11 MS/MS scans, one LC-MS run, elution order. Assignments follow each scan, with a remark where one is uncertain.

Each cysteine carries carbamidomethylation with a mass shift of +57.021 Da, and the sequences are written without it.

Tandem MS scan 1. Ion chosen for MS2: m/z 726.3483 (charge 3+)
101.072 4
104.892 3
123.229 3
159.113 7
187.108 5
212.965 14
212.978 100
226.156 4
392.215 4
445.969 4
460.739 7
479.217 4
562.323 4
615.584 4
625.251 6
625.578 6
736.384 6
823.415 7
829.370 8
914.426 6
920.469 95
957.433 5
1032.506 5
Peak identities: y4 at 392.215, y6 at 562.323, y8 at 736.384, y9 at 823.415, y10 at 920.469, y10^2 at 460.739, b2 at 187.108, b9 at 914.426, a2 at 159.113, internal PK at 226.156, imm Q at 101.072
Peptide matches:
* VSNPKTN[Deamidated]GDSQQPSSSGLASSK, moderate, 75%
* VSN[Deamidated]PKTNGDSQQPSSSGLASSK, very low, 15%

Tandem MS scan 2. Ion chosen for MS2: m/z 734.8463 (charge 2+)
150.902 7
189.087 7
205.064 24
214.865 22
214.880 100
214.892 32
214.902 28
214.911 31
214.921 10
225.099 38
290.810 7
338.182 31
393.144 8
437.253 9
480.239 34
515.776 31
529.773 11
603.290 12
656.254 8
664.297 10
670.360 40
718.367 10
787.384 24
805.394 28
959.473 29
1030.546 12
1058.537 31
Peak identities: y7 at 664.297, b2 at 225.099, b3 at 338.182, b4 at 437.253, b7 at 718.367, b8 at 805.394, b10 at 959.473, b10^2 at 480.239, b11 at 1058.537, b11^2 at 529.773, b12^2 at 603.290, y2-H2O at 189.087, y4-H2O at 393.144, b8-H2O at 787.384, a11 at 1030.546, internal M[Oxidation]G at 205.064
Peptide matches:
* SHLVHGSSPGVM[Oxidation]GTS, very high, 99%
Mods: oxidation on M12
Error: +0.3 ppm

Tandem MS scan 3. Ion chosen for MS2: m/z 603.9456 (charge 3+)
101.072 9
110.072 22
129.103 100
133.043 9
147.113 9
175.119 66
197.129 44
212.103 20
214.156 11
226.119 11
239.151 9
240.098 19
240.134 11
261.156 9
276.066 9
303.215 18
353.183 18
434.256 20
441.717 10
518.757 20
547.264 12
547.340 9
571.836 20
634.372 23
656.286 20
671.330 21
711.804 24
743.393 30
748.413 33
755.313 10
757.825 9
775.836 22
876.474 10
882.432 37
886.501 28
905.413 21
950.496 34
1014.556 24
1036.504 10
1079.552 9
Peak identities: y1 at 175.119, y2 at 303.215, y3 at 434.256, y4 at 547.340, y5 at 634.372, y6 at 748.413, y7 at 876.474, y8 at 1036.504, y8^2 at 518.757, y10^2 at 656.286, y11-NH3^2 at 711.804, y12-NH3^2 at 775.836, b3-NH3 at 353.183, b6-H2O at 755.313, a1 at 101.072, a2 at 214.156, imm C(cam) at 133.043
Peptide matches:
* QLQQCDCQNSLMKR isolated at M+1, very high, 99%
Mods: only the fixed ones
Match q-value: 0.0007

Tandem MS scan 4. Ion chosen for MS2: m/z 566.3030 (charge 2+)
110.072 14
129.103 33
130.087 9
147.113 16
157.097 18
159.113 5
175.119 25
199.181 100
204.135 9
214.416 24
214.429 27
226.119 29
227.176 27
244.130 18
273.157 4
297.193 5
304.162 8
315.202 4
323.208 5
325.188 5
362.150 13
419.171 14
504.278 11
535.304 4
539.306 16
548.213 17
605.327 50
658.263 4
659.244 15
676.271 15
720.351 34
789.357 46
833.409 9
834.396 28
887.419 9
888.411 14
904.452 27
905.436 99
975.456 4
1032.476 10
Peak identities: y1 at 175.119, y2 at 304.162, y4 at 504.278, y5 at 605.327, y6 at 720.351, y7 at 834.396, y8 at 905.436, b2 at 227.176, y8-H2O at 887.419, y8-NH3 at 888.411, a2 at 199.181
Peptide matches:
* LIANN[Deamidated]TTVER, very high, 99%
Mods: deamidation on N5
Error: -1.5 ppm
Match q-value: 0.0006

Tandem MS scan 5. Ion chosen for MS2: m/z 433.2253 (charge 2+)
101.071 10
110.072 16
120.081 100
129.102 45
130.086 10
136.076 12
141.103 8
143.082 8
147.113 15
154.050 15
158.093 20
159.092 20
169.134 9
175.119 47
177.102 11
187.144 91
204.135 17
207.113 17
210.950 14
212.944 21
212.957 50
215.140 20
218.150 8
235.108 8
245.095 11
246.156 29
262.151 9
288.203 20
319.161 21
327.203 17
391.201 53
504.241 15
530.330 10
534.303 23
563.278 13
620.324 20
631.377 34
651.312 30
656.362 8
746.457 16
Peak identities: y1 at 147.113, y2 at 204.135, y3 at 319.161, y5 at 504.241, y6 at 651.312, b2 at 215.140, y1-H2O at 129.102, y1-NH3 at 130.086, a2 at 187.144, imm Q at 101.071, imm F at 120.081
Peptide matches:
* TLFGQN[Deamidated]GK, very high, 99%
Mods: deamidation on N6
Error: +2.2 ppm
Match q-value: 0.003

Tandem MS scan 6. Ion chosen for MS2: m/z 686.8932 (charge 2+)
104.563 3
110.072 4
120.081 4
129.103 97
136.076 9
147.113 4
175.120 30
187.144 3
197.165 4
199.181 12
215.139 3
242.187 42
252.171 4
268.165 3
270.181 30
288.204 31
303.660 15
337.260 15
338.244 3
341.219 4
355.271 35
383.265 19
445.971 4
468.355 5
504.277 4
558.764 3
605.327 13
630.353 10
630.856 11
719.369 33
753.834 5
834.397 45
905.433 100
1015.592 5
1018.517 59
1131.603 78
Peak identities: y1 at 175.120, y4 at 504.277, y5 at 605.327, y6 at 719.369, y7 at 834.397, y8 at 905.433, y9 at 1018.517, y10 at 1131.603, y11^2 at 630.353, b2 at 242.187, b3 at 355.271, b4 at 468.355, b3-H2O at 337.260, b3-NH3 at 338.244, y11^2 iso1 at 630.856
Peptide matches:
* LKLIAN[Deamidated]NTTVER, high, 95%
Mods: deamidation on N6
Error: -0.2 ppm
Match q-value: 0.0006

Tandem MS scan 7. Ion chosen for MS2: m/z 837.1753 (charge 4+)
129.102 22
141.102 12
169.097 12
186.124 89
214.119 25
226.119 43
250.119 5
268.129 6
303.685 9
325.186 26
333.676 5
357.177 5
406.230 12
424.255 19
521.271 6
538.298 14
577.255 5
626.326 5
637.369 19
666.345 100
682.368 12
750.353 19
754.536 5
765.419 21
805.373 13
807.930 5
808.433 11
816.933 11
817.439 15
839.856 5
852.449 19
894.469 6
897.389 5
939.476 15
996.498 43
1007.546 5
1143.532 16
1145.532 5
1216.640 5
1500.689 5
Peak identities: y4 at 406.230, y6 at 666.345, y6^2 at 333.676, y7 at 765.419, y8 at 852.449, y9 at 939.476, y10 at 996.498, y11 at 1143.532, y15^2 at 750.353, b2 at 214.119, b5 at 538.298, b6 at 637.369, y1-H2O at 129.102, b5-NH3 at 521.271, a2 at 186.124, internal PA-CO at 141.102, internal PA at 169.097, internal PQ at 226.119, internal VPQ at 325.186, internal VQE at 357.177, internal VPQV at 424.255
Peptide matches:
* NVPQVVNVQELKNNPATPSTAM[Oxidation]GSSVPYSTAK isolated at M+1, high, 85%
Mods: oxidation on M22
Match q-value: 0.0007

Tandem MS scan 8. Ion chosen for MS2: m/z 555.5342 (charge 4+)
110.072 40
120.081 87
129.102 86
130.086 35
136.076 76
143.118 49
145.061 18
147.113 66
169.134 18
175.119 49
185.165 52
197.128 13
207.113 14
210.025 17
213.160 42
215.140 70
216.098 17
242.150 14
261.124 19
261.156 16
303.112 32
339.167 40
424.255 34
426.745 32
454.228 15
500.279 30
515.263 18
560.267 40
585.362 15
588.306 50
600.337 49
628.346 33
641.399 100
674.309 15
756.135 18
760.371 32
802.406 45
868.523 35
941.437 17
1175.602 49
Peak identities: y1 at 147.113, y2 at 261.156, y5 at 560.267, y6 at 674.309, y7 at 802.406, y10 at 1175.602, y10^2 at 588.306, y14^2 at 760.371, b2 at 213.160, b5 at 515.263, b6 at 628.346, y1-H2O at 129.102, y1-NH3 at 130.086, a2 at 185.165, internal ASG at 216.098, internal MGN at 303.112, imm Y at 136.076
Peptide matches:
* VLMGNIASGAEPYIKNPDSNK isolated at M+1, very high, 99%
Mods: none
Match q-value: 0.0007

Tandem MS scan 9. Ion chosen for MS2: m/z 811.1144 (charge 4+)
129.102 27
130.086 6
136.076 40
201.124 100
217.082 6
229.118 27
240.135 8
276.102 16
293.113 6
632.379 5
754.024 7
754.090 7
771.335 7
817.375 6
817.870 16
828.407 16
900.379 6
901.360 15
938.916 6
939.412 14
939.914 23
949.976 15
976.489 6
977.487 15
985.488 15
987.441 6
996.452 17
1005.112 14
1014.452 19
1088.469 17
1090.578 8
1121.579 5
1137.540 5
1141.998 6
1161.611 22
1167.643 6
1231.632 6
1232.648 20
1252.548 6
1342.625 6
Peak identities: y7 at 901.360, y8 at 1014.452, y11 at 1342.625, y13^2 at 817.870, y15^2 at 939.412, y18^2 at 1141.998, y24^3 at 1005.112, y24^4 at 754.090, b2 at 229.118, b9 at 1088.469, y1-H2O at 129.102, y1-NH3 at 130.086, y8-H2O at 996.452, y16-NH3^2 at 987.441, a2 at 201.124, internal TD at 217.082, internal EY at 293.113, imm Y at 136.076, y15^2 iso1 at 939.914
Peptide matches:
* DLTDEEKQEYLNEYEAEKIEYN[Deamidated]ESMK, very low, 35%
* DLTDEEKQEYLNEYEAEKIEYNESMK isolated at M+1, very low, 5%

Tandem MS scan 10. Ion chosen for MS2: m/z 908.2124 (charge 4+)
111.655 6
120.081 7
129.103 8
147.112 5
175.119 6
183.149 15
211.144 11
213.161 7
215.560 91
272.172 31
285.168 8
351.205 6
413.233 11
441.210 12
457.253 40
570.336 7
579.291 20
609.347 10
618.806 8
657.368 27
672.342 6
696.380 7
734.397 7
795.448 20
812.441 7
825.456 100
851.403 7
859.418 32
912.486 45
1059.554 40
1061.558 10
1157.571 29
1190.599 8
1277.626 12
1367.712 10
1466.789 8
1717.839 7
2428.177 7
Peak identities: y1 at 175.119, y2 at 272.172, y4 at 457.253, y5 at 570.336, y6 at 657.368, y8 at 825.456, y8^2 at 413.233, y9 at 912.486, y10 at 1059.554, y11 at 1190.599, y12 at 1277.626, y17 at 1717.839, y17^2 at 859.418, b2 at 285.168, b5 at 609.347, b6 at 696.380, b7 at 795.448, b10 at 1157.571, b10^2 at 579.291, b12 at 1367.712, b13 at 1466.789, b11-H2O^2 at 618.806, internal PL-CO at 183.149, internal PL at 211.144, internal LV at 213.161, internal PGTGQ at 441.210, imm F at 120.081
Peptide matches:
* RQPNISVM[Oxidation]QSPLVGVTSTPGTGQSMFSPASIGQPR isolated at M+1, very high, 99%
Mods: oxidation on M8
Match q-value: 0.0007

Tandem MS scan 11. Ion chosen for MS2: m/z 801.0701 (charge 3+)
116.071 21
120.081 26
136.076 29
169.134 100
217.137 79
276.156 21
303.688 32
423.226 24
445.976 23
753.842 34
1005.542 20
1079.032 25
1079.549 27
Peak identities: y2 at 276.156, y20^2 at 1079.549
Peptide matches:
* RSN[Deamidated]TM[Oxidation]PPNLGNAGLLGRMLDEK, very low, 10%
* RSNTM[Oxidation]PPNLGN[Deamidated]AGLLGRMLDEK, very low, 10%
* RSNTM[Oxidation]PPN[Deamidated]LGNAGLLGRMLDEK, very low, 5%

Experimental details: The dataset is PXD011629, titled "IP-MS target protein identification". Recorded for this sample: material: SDS-PAGE gel band of immunoprecipitate; treatment: immunoprecipitation with monoclonal antibody; extract: antibody pull-down, in-gel digest. Proteolytic enzyme: trypsin. Note that fragmentation was by HCD.